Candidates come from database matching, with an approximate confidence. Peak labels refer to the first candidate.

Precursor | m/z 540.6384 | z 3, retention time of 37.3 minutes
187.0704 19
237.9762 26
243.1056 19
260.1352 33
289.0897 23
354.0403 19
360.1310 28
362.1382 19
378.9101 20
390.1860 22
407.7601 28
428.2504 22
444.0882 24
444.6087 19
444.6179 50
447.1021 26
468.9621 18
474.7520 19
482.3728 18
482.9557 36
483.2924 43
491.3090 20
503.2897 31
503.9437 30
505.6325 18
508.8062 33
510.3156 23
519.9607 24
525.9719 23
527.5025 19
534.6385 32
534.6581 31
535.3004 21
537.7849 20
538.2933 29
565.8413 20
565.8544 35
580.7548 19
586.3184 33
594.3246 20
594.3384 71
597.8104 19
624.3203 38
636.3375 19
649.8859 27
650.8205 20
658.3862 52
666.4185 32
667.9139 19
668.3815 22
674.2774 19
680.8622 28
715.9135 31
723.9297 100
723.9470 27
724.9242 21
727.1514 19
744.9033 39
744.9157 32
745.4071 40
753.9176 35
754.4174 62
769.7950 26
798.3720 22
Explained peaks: 723.9297 is y(12)++; 444.6179 is y(11)+++; 483.2924 is y(12)+++ 13C; 745.4071 is b(12)++ 13C; 744.9033 is b(12)++; 624.3203 is b(10)++; 482.9557 is y(12)+++; 666.4185 is y(11)++; 534.6385 is prec-H2O+++; 680.8622 is b(11)++; 510.3156 is y(8)++; 289.0897 is b(2); 565.8413 is y(9)-NH3++
Candidate: [Acetyl]-MDAIKKKMQMLKL, 99%
PTMs: acetylation on the N-terminus
Precursor error: -2.4 ppm
Intensity explained: 28%
Bond coverage: 6 of 12
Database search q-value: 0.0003
Measured neutral mass: 1618.893 Da
Residues whose order the peaks leave open: A3-K5, K6-M10

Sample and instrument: The sample is from Mus musculus. The sample: material: muscle; extract: endogenous peptide extract. The peptides were measured without protease digestion. For these measurements the instrument was timsTOF HT.